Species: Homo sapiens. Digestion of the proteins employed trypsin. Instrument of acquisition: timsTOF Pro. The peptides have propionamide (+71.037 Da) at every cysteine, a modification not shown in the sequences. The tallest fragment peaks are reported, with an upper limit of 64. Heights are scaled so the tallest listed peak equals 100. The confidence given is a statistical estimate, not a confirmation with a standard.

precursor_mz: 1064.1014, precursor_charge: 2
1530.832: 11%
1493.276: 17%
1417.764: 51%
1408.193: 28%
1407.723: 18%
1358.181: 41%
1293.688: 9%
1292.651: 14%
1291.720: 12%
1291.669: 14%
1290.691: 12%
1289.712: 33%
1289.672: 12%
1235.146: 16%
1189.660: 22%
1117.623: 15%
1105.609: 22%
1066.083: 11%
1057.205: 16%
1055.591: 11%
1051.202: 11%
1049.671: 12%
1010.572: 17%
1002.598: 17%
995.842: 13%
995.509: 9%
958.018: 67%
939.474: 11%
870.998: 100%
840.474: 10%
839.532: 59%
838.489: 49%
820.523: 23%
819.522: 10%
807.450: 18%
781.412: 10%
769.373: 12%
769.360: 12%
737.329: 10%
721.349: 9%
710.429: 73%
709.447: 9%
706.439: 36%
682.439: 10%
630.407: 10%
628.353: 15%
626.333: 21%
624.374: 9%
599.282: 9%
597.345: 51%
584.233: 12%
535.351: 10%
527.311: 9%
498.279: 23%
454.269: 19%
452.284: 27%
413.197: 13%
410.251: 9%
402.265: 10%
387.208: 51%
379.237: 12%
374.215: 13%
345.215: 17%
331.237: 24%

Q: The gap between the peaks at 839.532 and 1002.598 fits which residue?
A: The gap is 163.066, which matches tyrosine (Y), residue mass 163.063.

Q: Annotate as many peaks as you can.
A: {"y3+ +AIK": 331.237, "y4+ +A": 402.265, "y8+": 839.532, "y9+ +Y": 1002.598, "y10+ +D": 1117.623, "y12+ +TA": 1289.712, "y13+ +Q": 1417.764, "y14+ +I": 1530.832, "y16++ +PI": 870.998, "y17++ +C": 958.018, "b3+ +VLC": 387.208, "b5+ +PI": 597.345, "b6+ +I": 710.429, "b7+ +Q": 838.489, "b9+ +TA": 1010.572, "p-NH3++": 1055.591, "int PIIQ": 452.284, "int PIIQTA": 624.374}

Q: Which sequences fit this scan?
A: VLCPIIQTADYPINLAAIK
P(correct): 99%

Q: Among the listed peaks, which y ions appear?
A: y3, y4, y8, y9, y10, y12, y13, y14, y16 and y17.

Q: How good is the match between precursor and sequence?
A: Against the calculated m/z of 1064.0978, the error is +3.4 ppm.